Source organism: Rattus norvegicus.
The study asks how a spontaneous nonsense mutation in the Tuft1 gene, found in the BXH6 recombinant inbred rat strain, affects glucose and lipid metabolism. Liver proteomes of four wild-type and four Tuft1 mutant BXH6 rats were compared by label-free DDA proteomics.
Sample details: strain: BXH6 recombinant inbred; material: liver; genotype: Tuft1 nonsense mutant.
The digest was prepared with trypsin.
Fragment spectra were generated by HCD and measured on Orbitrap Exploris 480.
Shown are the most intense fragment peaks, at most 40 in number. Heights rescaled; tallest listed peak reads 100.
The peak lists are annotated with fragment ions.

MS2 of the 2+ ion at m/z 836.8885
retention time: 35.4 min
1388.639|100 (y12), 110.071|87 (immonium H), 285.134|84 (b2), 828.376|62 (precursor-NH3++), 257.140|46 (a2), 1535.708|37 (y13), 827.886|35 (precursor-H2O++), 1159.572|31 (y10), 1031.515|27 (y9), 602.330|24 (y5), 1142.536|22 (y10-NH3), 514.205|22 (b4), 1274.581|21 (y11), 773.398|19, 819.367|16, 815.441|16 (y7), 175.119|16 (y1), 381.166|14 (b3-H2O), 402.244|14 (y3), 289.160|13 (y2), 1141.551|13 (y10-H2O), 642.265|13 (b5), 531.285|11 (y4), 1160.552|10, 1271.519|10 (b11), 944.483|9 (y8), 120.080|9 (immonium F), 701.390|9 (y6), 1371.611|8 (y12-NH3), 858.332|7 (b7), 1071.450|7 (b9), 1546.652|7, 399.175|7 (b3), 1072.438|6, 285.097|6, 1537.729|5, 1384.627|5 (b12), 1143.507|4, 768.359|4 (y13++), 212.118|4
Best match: HFNDQSENVAEINR
Conf.: 99%
PTMs: none
Monoisotopic mass: 1671.7601 Da
Share of listed intensity explained: 91%
Bond coverage: 13 of 13
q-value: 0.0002
Source protein: Peroxisomal ATPase PEX1 (Pex1, D3ZZB2)
Residues: 65-78
Organism: Rattus norvegicus
Order not fixed by the main ion series: none